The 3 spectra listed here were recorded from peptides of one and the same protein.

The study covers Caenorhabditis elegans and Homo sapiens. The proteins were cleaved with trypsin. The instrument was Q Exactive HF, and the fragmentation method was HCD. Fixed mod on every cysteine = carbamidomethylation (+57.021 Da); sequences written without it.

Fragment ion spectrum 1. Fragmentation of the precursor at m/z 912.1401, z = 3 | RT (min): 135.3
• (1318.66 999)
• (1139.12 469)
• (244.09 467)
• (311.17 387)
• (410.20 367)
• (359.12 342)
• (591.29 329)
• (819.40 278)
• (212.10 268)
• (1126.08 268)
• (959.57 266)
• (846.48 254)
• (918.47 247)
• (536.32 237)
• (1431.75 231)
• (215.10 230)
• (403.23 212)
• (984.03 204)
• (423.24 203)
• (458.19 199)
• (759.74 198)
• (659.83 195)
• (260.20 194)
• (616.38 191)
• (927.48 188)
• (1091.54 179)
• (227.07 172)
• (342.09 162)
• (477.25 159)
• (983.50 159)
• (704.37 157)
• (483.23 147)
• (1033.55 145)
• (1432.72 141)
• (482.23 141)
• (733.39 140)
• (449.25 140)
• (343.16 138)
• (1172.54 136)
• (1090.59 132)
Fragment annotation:
y2 +IK 260.20
y5 +LGW 616.38
y8 +HDD 983.50
y11 +PHT 1318.66
y11^2 659.83
y12 +I 1431.75
y16^2 927.48
y17^2 +I 984.03
y18^2 +V 1033.55
y19^2 +N 1090.59
y20^2 +P 1139.12
b2 +VD 215.10
b3 +Q 343.16
b4 +D 458.19
y16-18^2 918.47
internal PN 212.10
internal PNV 311.17
internal DQD 359.12
internal ITAH 423.24
internal IPHT 449.25
Best candidate: VDQDPNVITAHLIPHTHDDLGWIK
Conf.: 0.99
Could also be: -

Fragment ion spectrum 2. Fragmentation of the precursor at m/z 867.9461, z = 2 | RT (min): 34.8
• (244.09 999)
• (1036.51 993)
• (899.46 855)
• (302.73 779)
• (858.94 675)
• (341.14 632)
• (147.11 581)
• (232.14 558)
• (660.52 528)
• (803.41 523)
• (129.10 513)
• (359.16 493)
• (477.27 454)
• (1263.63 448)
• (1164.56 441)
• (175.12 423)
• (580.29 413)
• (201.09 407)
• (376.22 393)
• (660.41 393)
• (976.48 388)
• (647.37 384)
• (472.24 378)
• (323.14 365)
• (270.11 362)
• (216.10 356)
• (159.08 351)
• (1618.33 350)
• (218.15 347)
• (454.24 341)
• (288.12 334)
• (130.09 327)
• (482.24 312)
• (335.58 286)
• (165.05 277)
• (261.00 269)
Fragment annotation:
y1 +K 147.11
y2 +A 218.15
y4 +GT 376.22
y5 +T 477.27
y7 +AV 647.37
y9 +HD 899.46
y10 +H 1036.51
y11 +Q 1164.56
y12 +V 1263.63
y16^2 803.41
b2 +EA 201.09
b3 +S 288.12
b4 +A 359.16
b5 +L 472.24
b11^2 580.29
y1-18 129.10
y1-17 130.09
b3-18 270.11
b4-18 341.14
b5-18 454.24
p-18^2 858.94
internal AS 159.08
Best candidate: EASALVQHHDAVTGTAK
Conf.: 0.99
Could also be: -

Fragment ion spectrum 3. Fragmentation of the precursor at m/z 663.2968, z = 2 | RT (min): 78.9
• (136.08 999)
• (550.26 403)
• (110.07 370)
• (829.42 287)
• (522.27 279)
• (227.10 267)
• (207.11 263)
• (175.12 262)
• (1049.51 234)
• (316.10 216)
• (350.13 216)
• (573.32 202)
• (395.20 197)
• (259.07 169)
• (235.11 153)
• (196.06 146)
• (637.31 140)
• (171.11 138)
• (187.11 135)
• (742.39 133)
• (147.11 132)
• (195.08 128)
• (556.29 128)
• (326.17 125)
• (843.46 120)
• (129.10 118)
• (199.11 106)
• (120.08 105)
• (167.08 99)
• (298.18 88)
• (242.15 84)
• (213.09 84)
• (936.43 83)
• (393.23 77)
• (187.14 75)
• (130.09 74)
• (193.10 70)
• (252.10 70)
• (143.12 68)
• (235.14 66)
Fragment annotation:
y1 +R 175.12
y3 +FA 393.23
y4 +Y 556.29
y6 +SV 742.39
y7 +S 829.42
y9 +GY 1049.51
b2-64 213.09
b2-18 259.07
b3-18 316.10
imm F 120.08
imm Y 136.08
Best candidate: EM[Oxidation]GYSSVYFAR
Conf.: 0.99
Could also be: -

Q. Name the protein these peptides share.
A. Alpha-mannosidase (aman-1, Q20829, Caenorhabditis elegans).

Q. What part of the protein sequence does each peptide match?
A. VDQDPNVITAHLIPHTHDDLGWIK (29-52), EMGYSSVYFAR (183-193), EASALVQHHDAVTGTAK (404-420).

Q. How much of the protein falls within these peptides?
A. The protein has 955 residues and they cover 52 of them (5%).